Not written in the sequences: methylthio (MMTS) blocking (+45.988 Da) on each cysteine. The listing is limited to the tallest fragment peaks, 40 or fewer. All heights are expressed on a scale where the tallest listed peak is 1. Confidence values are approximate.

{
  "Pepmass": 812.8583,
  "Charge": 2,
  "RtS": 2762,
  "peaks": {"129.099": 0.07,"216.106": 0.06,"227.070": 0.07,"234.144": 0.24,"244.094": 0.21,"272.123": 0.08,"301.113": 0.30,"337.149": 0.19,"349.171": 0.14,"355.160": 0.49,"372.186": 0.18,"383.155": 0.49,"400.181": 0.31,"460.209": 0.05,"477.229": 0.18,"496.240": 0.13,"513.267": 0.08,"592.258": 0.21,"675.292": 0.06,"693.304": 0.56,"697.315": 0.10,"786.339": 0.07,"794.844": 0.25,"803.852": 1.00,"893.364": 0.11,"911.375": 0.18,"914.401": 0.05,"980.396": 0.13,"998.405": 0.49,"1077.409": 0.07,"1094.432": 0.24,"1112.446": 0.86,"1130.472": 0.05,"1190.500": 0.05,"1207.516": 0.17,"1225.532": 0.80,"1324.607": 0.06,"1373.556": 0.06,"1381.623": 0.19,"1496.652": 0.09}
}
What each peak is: -
Best candidate: no reliable match

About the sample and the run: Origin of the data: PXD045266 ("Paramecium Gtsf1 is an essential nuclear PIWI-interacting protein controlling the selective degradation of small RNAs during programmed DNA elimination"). Species: Paramecium triaurelia. Recorded for this sample: strain: 51; material: whole cells; time: about 1.5 h before onset of autogamy; extract: anti-FLAG immunoprecipitation. Digestion enzyme: trypsin. The experiment used LTQ Orbitrap Elite as its mass spectrometer.